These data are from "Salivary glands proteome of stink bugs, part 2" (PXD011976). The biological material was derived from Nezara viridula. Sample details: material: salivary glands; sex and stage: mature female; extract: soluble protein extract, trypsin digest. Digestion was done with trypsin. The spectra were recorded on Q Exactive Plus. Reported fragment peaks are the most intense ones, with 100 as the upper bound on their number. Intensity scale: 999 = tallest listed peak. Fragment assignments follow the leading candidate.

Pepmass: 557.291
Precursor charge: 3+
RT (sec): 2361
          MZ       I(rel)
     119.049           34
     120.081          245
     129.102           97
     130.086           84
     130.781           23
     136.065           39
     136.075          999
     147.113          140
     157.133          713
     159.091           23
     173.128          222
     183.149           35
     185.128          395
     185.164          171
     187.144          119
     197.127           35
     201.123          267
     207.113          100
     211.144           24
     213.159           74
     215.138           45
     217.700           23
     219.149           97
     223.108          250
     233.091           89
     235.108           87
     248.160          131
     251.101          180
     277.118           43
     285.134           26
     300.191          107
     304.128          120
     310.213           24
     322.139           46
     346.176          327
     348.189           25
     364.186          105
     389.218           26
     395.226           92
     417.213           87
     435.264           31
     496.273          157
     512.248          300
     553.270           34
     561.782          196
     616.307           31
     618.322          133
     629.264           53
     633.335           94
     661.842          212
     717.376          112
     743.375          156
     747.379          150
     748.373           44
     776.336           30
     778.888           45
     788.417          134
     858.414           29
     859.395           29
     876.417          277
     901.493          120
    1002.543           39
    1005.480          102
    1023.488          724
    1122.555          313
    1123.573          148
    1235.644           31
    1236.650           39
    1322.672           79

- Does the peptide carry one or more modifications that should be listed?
  Nope.

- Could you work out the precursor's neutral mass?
  (m/z − 1.00728) × 3 = 1668.851 Da.

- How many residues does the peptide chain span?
  14 residues long.

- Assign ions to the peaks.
  imm(F)	120.081
y1-H2O	129.102
y1-NH3	130.086
imm(Y)	136.075
y1	147.113
a2	157.133
int(SL-CO)	173.128
b2	185.128
int(LV-CO)	185.164
int(SL)	201.123
int(AY-CO)	207.113
int(LV)	213.159
int(YS-CO)	223.108
int(YS-H2O)	233.091
int(AY)	235.108
y2	248.160
int(YS)	251.101
int(FE)	277.118
int(SLV)	300.191
int(AYS-H2O)	304.128
int(AYS)	322.139
int(YSL-H2O)	346.176
b3	348.189
int(YSL)	364.186
y3	395.226
b4-H2O	417.213
y4	496.273
y8++	512.248
y9-NH3++	553.270
y9++	561.782
y5-NH3	616.307
y10++	618.322
y5	633.335
y11++	661.842
y12++	743.375
y6	747.379
y13++	778.888
y7-H2O	858.414
y7-NH3	859.395
y7	876.417
y8-H2O	1005.480
y8	1023.488
y9	1122.555
y10	1235.644
y10 13C	1236.650
y11	1322.672

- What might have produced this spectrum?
  LAYSLVFENHTFTK
Confidence: confident
Close rivals: none

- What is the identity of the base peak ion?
  m/z 136.075 is imm(Y): the immonium ion of tyrosine.

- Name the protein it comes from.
  TraB domain-containing protein (NEZAVI_LOCUS13166, A0A9P0MUE7), residues 196 to 209.

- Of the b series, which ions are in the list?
  b2 and b3.